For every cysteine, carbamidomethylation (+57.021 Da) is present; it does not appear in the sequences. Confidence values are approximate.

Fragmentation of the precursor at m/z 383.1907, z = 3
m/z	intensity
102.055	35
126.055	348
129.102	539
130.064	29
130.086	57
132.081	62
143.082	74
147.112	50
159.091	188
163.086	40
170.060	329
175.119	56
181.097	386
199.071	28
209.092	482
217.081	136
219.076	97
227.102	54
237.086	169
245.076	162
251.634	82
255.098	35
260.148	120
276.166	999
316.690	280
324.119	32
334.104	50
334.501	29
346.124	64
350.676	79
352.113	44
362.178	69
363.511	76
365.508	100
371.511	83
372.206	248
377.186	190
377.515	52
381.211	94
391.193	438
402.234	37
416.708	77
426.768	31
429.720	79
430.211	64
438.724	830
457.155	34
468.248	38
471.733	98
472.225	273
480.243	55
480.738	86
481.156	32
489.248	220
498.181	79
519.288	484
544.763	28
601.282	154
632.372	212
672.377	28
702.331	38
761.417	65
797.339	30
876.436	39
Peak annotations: 102.055: E immonium; 143.082: a1; 175.119: y1; 199.071: int(TD-H2O); 217.081: int(TD); 245.076: int(DE); 251.634: y4-NH3(2+); 255.098: b2-NH3; 260.148: y4(2+); 276.166: y2; 316.690: y5(2+); 346.124: int(TDE); 372.206: y6-H2O(2+); 377.186: precursor-H2O(3+); 377.515: precursor-NH3(3+); 381.211: y6(2+); 391.193: y3; 429.720: y7-H2O(2+); 430.211: y7-NH3(2+); 438.724: y7(2+); 480.243: y8-H2O(2+); 480.738: y8-NH3(2+); 489.248: y8(2+); 498.181: b4-H2O; 519.288: y4; 632.372: y5; 761.417: y6; 876.436: y7
Proposed peptide: [+42.0106]-QTDEIKDTR
Confidence in the match: 0.99
Elemental formula: C46H78N14O20 | Cleavages seen: 8 of 8 | Source protein: Alpha-S1-casein (CSN1S1, P47710) | Location: 60-68 | Precursor neutral mass: 1146.550 Da

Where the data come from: This sample is of Homo sapiens origin. The digest was prepared with trypsin. The spectra were recorded with HCD fragmentation.